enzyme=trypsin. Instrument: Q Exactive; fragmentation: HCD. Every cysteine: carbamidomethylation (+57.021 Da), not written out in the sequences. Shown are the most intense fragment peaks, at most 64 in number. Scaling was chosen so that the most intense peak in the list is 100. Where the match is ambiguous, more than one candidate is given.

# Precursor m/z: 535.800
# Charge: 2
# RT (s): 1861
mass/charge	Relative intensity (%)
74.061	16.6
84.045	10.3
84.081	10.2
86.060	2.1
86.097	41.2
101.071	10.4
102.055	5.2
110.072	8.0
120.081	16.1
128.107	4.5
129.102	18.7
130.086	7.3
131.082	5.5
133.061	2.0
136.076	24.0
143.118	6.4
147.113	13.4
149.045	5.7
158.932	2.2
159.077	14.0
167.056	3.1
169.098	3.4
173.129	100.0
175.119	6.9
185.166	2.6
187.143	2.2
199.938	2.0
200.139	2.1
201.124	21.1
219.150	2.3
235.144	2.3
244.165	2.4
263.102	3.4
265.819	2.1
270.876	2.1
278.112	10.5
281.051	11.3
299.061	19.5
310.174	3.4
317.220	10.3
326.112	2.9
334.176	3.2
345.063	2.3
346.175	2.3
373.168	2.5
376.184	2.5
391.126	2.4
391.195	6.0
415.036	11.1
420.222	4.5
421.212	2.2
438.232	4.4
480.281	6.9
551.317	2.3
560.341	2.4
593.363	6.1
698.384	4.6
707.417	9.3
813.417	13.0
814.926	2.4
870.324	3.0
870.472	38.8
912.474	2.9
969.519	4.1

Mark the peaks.
147.113 y1, 317.220 y3, 480.281 y4, 593.363 y5, 870.472 y7, 201.124 b2, 129.102 y1-H2O, 130.086 y1-NH3, 346.175 b3-H2O, 74.061 a1, 173.129 a2, 278.112 int(YN), 334.176 int(LYG), 391.195 int(YNL), 84.081 imm(K-NH3), 86.097 imm(L/I), 136.076 imm(Y)

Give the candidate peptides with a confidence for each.
* TVYNLYGIK | 99%

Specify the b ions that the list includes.
b2.

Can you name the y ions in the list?
y1, y3, y4, y5 and y7.